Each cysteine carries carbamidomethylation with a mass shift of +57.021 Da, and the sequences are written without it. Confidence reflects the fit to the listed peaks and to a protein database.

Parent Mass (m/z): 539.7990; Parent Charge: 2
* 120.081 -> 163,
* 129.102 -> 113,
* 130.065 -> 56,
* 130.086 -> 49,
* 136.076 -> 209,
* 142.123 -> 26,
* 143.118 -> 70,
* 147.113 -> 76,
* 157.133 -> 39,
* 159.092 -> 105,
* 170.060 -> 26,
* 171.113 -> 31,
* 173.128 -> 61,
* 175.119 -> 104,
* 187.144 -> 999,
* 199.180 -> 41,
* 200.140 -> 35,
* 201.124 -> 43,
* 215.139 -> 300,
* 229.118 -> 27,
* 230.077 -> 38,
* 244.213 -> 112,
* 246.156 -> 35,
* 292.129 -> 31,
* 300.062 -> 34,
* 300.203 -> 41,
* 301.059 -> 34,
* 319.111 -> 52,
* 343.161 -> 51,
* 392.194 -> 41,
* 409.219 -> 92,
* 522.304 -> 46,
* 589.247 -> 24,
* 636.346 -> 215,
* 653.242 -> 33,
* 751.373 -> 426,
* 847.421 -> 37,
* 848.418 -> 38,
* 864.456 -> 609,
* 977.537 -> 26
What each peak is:
136.08 Imm-Y
175.12 y1
187.14 a2
201.12 internal ID-CO
215.14 b2
229.12 internal ID
230.08 internal DN
246.16 y2
343.16 internal IDN
392.19 y3-NH3
409.22 y3
522.30 y4
636.35 y5
751.37 y6
864.46 y7
977.54 y8
Suggested sequence: TLIDNIYAR
Confidence in the match: high, 99%
Chemical formula: C48H79N13O15 | Calculated mass: 1077.5819 Da | Error: +1.5 ppm | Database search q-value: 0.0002 | Organism: Entamoeba histolytica | Neutral mass: 1077.583 Da

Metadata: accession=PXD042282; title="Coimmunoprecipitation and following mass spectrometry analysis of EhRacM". Species of origin: Entamoeba histolytica HM-1:IMSS. Recorded for this sample: strain: HM-1:IMSS; material: trophozoites; genotype: HA-EhRacM overexpression; treatment: DSP crosslinking; medium: BIS medium; extract: anti-HA co-immunoprecipitation eluate. Enzymatic digestion was performed using trypsin. Acquisition was done on Orbitrap Fusion Lumos.